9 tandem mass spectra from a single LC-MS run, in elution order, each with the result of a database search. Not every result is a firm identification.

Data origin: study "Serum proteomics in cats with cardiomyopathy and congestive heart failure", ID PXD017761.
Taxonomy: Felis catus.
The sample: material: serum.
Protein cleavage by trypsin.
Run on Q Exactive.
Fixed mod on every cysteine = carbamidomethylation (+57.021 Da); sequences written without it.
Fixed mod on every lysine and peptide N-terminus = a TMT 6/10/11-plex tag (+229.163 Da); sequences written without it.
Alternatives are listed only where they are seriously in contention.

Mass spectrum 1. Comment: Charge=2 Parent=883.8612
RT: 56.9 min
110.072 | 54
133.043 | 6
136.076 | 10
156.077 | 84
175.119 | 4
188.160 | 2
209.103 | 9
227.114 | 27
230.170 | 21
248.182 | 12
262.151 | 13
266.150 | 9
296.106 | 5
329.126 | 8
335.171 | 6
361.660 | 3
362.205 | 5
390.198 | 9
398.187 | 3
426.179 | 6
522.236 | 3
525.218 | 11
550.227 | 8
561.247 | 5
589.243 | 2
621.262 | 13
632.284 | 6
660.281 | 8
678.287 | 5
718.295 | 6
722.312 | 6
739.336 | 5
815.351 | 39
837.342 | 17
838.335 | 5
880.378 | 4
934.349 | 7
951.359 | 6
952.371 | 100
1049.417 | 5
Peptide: CCATDDPPACYAH - 99%
Monoisotopic mass: 1765.7061 Da
Explained intensity: 83%
Annotation:
| m/z | ion |
|---|---|
| 110.07 | immonium H |
| 133.04 | immonium C(cam) |
| 136.08 | immonium Y |
| 156.08 | y1 |
| 209.10 | y2-H2O |
| 227.11 | y2 |
| 230.17 | tag ion |
| 266.15 | int PPA |
| 329.13 | int PAC |
| 362.21 | a1 |
| 390.20 | b1 |
| 426.18 | int PPAC |
| 522.24 | a2 |
| 550.23 | b2 |
| 589.24 | int PPACY |
| 621.26 | b3 |
| 660.28 | int PPACYA |
| 718.30 | y6 |
| 722.31 | b4 |
| 815.35 | y7 |
| 837.34 | b5 |
| 934.35 | b6-H2O |
| 952.37 | b6 |
| 1049.42 | b7 |

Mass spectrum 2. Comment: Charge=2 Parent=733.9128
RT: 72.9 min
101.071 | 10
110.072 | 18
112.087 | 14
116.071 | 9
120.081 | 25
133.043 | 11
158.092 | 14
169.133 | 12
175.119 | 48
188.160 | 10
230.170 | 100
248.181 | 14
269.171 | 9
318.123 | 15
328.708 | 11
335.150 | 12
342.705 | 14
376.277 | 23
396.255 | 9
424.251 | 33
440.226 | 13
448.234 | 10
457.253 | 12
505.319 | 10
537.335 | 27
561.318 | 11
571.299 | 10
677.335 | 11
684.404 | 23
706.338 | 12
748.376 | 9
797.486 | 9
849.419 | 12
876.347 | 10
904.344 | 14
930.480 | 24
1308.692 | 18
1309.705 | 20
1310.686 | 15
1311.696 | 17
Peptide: HLGPDAFGGLPR as its M+1 isotope - 40%
Annotation:
| m/z | ion |
|---|---|
| 110.07 | immonium H |
| 112.09 | immonium R-NH3 |
| 120.08 | immonium F |
| 158.09 | y1-NH3 |
| 175.12 | y1 |
| 230.17 | tag ion |
| 537.34 | b3 |

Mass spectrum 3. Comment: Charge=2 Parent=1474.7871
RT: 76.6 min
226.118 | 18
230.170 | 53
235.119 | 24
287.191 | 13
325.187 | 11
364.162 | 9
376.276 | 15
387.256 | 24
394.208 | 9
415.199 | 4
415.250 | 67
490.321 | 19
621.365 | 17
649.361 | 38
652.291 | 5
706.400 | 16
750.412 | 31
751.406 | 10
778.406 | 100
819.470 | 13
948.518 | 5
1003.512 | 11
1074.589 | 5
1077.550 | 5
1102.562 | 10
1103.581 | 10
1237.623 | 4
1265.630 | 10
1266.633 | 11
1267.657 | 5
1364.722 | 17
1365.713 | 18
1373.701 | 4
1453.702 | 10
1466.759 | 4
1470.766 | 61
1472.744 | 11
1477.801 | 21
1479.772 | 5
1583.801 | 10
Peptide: GQPHEPQVYVLPPAQEELSENK as its M+1 isotope - 99%
Monoisotopic mass: 2946.5493 Da
Explained intensity: 88%
Annotation:
| m/z | ion |
|---|---|
| 226.12 | int QP |
| 230.17 | tag ion |
| 235.12 | int PH |
| 287.19 | b1 |
| 325.19 | int PQV |
| 364.16 | int PHE |
| 376.28 | y1 |
| 387.26 | a2 |
| 394.21 | int PPAQ |
| 415.25 | b2 |
| 490.32 | y2 |
| 621.37 | a4 |
| 649.36 | b4 |
| 652.29 | int PPAQEE |
| 706.40 | y4 |
| 750.41 | a5 |
| 778.41 | b5 |
| 819.47 | y5 |
| 948.52 | y6 |
| 1003.51 | b7 |
| 1074.59 | a8 |
| 1077.55 | y7 |
| 1102.56 | b8 |
| 1265.63 | b9 |
| 1266.63 | b9 iso1 |
| 1364.72 | b10 |
| 1373.70 | y10 |
| 1470.77 | y11 |
| 1477.80 | b11 |

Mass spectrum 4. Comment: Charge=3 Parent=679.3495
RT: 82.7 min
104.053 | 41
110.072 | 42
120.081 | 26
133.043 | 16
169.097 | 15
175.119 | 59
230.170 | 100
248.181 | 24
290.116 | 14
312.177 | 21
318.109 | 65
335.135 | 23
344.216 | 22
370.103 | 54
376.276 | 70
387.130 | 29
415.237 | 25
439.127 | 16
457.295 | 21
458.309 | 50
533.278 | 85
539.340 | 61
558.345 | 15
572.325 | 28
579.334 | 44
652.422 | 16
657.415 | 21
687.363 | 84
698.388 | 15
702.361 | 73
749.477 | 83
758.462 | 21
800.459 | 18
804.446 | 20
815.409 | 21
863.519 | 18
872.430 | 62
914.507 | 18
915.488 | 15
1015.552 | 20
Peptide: NIDDQGM[Oxidation]TNINDGLLR as its M+2 isotope - 99%
Monoisotopic mass: 2033.0051 Da
Explained intensity: 31%
Annotation:
| m/z | ion |
|---|---|
| 104.05 | immonium M |
| 175.12 | y1 |
| 230.17 | tag ion |
| 344.22 | b1 |
| 457.30 | b2 |
| 458.31 | y4 |
| 572.33 | b3 |
| 800.46 | y7 |
| 815.41 | b5 |
| 872.43 | b6 |
| 914.51 | y8 |
| 1015.55 | y9 |

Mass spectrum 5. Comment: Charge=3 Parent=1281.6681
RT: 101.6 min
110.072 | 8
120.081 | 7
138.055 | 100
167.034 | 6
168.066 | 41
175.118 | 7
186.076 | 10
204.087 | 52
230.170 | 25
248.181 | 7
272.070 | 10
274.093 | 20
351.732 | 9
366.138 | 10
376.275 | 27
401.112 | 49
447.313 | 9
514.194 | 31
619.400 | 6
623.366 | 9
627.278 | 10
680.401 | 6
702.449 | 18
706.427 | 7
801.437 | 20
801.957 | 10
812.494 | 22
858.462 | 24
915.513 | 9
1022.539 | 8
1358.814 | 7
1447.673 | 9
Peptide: KDPEGLFLQDNIVAEFSVDEN[Deamidated]GQMSATAK as its M+1 isotope - 80% / KDPEGLFLQDNIVAEFSVDENGQMSATAK as its M+2 isotope - 5%
Annotation, taking the likeliest candidate:
| m/z | ion |
|---|---|
| 120.08 | immonium F |
| 230.17 | tag ion |
| 351.73 | b2(2+) |
| 376.28 | y1 |
| 447.31 | y2 |
| 619.40 | y4 |
| 623.37 | b7(2+) |
| 702.45 | b2 |
| 706.43 | y5 |
| 801.44 | b10(2+) |
| 858.46 | b11(2+) |
| 1022.54 | y8 |
| 1358.81 | b8 |

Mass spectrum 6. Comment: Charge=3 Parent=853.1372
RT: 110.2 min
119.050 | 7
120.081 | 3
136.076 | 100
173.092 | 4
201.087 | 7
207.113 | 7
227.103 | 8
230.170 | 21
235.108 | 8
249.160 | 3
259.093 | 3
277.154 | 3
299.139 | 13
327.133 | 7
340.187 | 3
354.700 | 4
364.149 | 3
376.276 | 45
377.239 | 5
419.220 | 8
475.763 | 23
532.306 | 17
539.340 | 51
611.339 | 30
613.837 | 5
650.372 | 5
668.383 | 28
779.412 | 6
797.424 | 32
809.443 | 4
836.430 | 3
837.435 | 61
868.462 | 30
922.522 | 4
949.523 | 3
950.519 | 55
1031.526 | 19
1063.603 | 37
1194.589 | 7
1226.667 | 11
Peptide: DPRSNPRLNGGVWGPWYK - 15% / EAKEM[Oxidation]IMSVLDTKSN[Deamidated]R as its M+1 isotope - 10% / EAKEM[Oxidation]IMSVLDTKSNR as its M+2 isotope - 5%
Annotation, taking the likeliest candidate:
| m/z | ion |
|---|---|
| 136.08 | immonium Y |
| 230.17 | tag ion |
| 354.70 | y3-NH3(2+) |
| 376.28 | y1 |
| 539.34 | y2 |
| 611.34 | y8(2+) |
| 868.46 | b14(2+) |

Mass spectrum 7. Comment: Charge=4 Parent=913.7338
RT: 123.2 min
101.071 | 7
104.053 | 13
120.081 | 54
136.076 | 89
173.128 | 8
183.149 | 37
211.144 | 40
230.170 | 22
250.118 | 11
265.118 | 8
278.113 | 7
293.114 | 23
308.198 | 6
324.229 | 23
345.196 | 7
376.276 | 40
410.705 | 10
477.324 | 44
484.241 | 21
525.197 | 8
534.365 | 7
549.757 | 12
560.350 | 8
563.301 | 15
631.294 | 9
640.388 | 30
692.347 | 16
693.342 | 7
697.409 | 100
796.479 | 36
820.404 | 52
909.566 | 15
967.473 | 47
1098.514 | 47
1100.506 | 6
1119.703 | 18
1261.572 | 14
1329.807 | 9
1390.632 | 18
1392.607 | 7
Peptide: DFADRFM[Oxidation]YEYSINYGQAPLTLLVGYTK as its M+2 isotope - 75% / DFADRFM[Oxidation]YEYSIN[Deamidated]YGQAPLTLLVGYTK as its M+1 isotope - 5%
Annotation, taking the likeliest candidate:
| m/z | ion |
|---|---|
| 101.07 | immonium Q |
| 104.05 | immonium M |
| 120.08 | immonium F |
| 136.08 | immonium Y |
| 183.15 | int PL-CO |
| 211.14 | int PL |
| 230.17 | tag ion |
| 250.12 | int NY-CO |
| 265.12 | int YT |
| 278.11 | int NY |
| 293.11 | int YE |
| 345.20 | b1 |
| 376.28 | y1 |
| 477.32 | y2 |
| 563.30 | b3 |
| 640.39 | y3 |
| 697.41 | y4 |
| 796.48 | y5 |
| 909.57 | y6 |

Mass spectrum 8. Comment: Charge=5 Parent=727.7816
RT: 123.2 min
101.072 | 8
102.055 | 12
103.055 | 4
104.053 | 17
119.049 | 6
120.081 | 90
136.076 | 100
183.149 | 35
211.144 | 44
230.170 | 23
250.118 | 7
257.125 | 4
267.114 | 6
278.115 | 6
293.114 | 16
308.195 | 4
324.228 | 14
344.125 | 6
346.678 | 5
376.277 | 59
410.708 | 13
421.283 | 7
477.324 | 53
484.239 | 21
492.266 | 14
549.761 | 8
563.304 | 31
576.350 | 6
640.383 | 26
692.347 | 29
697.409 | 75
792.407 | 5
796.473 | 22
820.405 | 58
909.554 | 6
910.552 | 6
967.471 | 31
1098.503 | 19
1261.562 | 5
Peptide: DFAEQFMYEYSINYGQAP[Oxidation]LPLLVGYTK as its M+3 isotope - 45% / DFAEQFMYEYSINYGQAPLP[Oxidation]LLVGYTK as its M+3 isotope - 45% / DFAEQFM[Oxidation]YEYSINYGQAPLPLLVGYTK as its M+3 isotope - 5%
Annotation, taking the likeliest candidate:
| m/z | ion |
|---|---|
| 101.07 | immonium Q |
| 102.06 | immonium E |
| 104.05 | immonium M |
| 120.08 | immonium F |
| 136.08 | immonium Y |
| 183.15 | int LP-CO |
| 211.14 | int LP |
| 230.17 | tag ion |
| 250.12 | int NY-CO |
| 257.13 | int GQA |
| 278.12 | int NY |
| 293.11 | int YE |
| 324.23 | int LPL |
| 376.28 | y1 |
| 477.32 | y2 |
| 492.27 | b2 |
| 563.30 | b3 |
| 640.38 | y3 |
| 692.35 | b4 |
| 697.41 | y4 |
| 792.41 | a5 |
| 796.47 | y5 |
| 820.41 | b5 |
| 909.55 | y6 |
| 910.55 | y6 iso1 |
| 967.47 | b6 |
| 1098.50 | b7 |

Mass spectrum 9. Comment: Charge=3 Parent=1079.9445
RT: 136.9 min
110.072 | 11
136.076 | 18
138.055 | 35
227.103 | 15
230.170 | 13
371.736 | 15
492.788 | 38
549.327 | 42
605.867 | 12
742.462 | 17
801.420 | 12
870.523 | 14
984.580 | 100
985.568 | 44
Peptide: TLNLAQNLLAQLPEELFDPLGSLQ[Deamidated]TLR - 35% / TLNLAQNLLAQLPEELFDPLGSLQTLR as its M+1 isotope - 25%
Annotation, taking the likeliest candidate:
| m/z | ion |
|---|---|
| 227.10 | int PE |
| 230.17 | tag ion |
| 742.46 | b5 |
| 801.42 | y14-NH3(2+) |
| 870.52 | b6 |
| 984.58 | b7 |
| 985.57 | y9 |